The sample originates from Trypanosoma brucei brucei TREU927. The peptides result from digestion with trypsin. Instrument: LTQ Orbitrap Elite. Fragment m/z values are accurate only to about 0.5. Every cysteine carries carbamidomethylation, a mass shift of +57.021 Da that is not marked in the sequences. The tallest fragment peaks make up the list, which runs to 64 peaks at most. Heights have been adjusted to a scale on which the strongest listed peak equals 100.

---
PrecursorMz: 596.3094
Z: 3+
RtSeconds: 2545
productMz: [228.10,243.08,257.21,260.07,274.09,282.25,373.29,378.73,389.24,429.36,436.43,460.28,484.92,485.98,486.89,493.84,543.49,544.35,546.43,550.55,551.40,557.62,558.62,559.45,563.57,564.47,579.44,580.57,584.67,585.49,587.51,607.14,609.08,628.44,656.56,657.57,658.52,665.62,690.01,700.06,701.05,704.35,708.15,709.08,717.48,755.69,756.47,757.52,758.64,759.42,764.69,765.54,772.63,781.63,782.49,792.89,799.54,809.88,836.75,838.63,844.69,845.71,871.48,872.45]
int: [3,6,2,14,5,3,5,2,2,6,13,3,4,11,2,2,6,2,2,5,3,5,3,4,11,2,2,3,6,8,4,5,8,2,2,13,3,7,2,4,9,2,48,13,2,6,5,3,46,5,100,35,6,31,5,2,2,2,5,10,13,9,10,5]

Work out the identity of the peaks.
717.48 is y5 | 871.48 is y7 +PG | 436.43 is y7++ | 485.98 is y8++ +V | 657.57 is y11++ +TIE | 708.15 is y12++ +T | 764.69 is y13++ +L | 844.69 is y14++ +C | 563.57 is y14+++ | 260.07 is b2 +VC | 373.29 is b3 +L | 872.45 is y7 13C

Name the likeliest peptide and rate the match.
VCLTTIEVPGHEYLR (0.99)